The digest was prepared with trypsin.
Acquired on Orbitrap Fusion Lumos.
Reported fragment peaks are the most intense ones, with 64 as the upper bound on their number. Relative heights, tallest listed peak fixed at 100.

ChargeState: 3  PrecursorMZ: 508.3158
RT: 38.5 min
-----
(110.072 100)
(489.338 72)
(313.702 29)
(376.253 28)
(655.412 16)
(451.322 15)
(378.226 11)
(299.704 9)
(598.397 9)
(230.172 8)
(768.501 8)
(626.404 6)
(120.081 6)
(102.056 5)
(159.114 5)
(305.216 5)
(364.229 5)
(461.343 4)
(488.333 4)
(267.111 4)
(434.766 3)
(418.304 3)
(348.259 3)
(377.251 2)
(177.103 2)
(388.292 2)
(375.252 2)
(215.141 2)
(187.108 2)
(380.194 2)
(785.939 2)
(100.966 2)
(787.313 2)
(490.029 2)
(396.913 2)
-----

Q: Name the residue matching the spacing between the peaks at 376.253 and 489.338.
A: The interval measures 113.085 and matches leucine or isoleucine (L/I), residue mass 113.084.

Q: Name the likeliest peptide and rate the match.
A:
1) [TMTpro]-ALHELGFK[TMTpro]	0.99

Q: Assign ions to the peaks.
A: {"102.056": "E immonium", "110.072": "H immonium", "120.081": "F immonium", "267.111": "int(HE)", "299.704": "y2^2", "305.216": "intact tag", "313.702": "b3^2", "348.259": "a1", "376.253": "b1", "378.226": "b4^2", "380.194": "int(LHE)", "434.766": "b5^2", "451.322": "y1", "461.343": "a2", "489.338": "b2", "598.397": "y2", "626.404": "b3", "655.412": "y3", "768.501": "y4"}

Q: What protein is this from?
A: Ubiquitin carboxyl-terminal hydrolase 34 (Usp34, Q6ZQ93), residues 1333 to 1340.

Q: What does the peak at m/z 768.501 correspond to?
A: m/z 768.501 = y4; the last 4 residues (LGFK), charge 1+.

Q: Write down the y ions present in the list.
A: y1, y2, y3 and y4.